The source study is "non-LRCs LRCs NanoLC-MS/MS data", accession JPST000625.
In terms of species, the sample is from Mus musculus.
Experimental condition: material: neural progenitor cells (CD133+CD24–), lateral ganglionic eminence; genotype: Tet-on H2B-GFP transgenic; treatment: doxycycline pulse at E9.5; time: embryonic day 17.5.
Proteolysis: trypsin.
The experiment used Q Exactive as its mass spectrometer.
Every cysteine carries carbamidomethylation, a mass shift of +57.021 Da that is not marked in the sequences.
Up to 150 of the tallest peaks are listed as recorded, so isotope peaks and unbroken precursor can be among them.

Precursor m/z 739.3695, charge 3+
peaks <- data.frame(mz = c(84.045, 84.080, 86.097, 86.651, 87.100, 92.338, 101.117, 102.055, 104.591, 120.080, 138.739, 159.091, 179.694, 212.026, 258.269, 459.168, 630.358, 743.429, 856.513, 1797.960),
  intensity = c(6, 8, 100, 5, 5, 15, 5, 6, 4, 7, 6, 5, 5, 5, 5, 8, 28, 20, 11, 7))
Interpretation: DDLDVTELSNEELLDQLVR, tentative
Assignments: 84.045 = imm E-H2O | 86.097 = imm L/I | 87.100 = imm L/I isotope | 102.055 = imm E | 459.168 = b(4) | 630.358 = y(5) | 743.429 = y(6) | 856.513 = y(7)